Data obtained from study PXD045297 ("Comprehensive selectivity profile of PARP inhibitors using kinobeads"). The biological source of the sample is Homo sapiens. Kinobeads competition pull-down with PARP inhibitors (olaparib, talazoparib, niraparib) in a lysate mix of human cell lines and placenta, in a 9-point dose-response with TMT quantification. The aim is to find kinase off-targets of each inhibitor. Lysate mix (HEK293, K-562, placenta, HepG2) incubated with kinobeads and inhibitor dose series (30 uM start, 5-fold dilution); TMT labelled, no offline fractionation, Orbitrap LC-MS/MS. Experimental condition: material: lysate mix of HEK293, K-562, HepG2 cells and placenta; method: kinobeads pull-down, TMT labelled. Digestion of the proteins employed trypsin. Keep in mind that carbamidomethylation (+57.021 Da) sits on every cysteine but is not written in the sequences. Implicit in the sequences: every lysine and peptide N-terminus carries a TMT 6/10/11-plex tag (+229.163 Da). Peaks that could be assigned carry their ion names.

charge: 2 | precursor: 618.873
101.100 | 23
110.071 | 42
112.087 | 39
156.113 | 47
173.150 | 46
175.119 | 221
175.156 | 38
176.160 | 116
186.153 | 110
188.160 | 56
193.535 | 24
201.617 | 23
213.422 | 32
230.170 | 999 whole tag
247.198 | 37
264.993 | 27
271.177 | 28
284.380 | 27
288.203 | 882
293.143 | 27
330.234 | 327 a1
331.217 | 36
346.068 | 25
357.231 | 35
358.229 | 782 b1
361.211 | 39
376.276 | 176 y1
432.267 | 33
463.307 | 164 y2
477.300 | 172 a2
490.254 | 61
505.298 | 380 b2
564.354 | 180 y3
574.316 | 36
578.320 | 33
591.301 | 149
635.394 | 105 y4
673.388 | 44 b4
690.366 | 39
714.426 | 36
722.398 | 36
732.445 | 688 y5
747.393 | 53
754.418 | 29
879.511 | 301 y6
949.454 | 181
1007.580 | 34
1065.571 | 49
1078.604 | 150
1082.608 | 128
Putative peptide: QFPATSK - 0.99
Mods: only the fixed ones; Chemical formula: C51[13C]8H95N11[15N]2O15; Calculated monoisotopic mass: 1235.7280 Da; Source protein: Serine/threonine-protein kinase 33 (STK33, Q9BYT3); Position in protein: 455-461; Measured neutral mass: 1235.731 Da